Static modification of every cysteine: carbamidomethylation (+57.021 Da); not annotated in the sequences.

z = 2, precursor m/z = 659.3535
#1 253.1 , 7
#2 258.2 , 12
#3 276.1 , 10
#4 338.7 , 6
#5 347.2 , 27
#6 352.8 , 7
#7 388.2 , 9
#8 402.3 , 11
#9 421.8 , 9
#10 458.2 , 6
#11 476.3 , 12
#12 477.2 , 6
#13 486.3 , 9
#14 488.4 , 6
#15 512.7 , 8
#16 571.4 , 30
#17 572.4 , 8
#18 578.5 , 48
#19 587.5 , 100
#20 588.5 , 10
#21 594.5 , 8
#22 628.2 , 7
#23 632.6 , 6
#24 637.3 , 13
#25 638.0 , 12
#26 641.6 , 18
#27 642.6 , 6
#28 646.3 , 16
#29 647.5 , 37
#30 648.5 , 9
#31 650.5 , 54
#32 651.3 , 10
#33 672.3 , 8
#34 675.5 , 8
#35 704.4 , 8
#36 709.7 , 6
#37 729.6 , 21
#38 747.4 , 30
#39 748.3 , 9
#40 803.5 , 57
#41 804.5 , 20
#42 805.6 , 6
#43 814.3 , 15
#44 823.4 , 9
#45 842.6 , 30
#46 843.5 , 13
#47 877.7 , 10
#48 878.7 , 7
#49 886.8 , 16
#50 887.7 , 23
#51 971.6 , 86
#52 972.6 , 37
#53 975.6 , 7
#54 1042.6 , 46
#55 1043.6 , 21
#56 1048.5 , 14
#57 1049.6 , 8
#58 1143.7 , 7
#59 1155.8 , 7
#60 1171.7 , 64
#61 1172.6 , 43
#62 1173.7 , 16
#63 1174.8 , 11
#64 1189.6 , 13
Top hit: IRTAETGLEAEK (confidence 0.99)
PTMs: none
Chemical formula: C55H96N16O21
Calculated monoisotopic mass: 1316.6936 Da
Precursor error: -0.9 ppm
Share of listed intensity explained: 50%
Backbone bonds with an ion: 7 of 11
Precursor neutral mass: 1316.692 Da
Residues whose order the peaks leave open: I1-R2, T3-E5, G7-L8
Annotation:
- b9+, 971.6
- b11+, 1171.7
- prec-H2O++, 650.5
- b10+, 1042.6
- b11+ isotope, 1172.6
- b9+ isotope, 972.6
- b5+, 571.4
- y7+, 747.4
- b8+, 842.6
- y3+, 347.2
- b10+ isotope, 1043.6
- y6+, 646.3
- y10+, 1048.5
- b8+ isotope, 843.5
- y2-H2O+, 258.2
- y4+, 476.3
- y2+, 276.1
- b9++, 486.3
- b8++, 421.8
- y7+ isotope, 748.3
- b6+, 672.3
- y10+ isotope, 1049.6
- a11+, 1143.7
- b2-NH3+, 253.1
- y4-H2O+, 458.2

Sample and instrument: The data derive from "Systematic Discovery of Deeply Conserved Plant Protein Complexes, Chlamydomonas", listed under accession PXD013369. This one is from Chlamydomonas reinhardtii. Sample details: run type: fraction series; strain: UTEX 2337 (cell wall-less); material: whole cells; extract: nuclear extract (CelLytic PN kit); method: size exclusion fractionation (BioSep-SEC-s4000), Orbitrap Fusion; fraction: 27. The digest was prepared with trypsin. The fragment scans are low resolution (about ±0.5 m/z).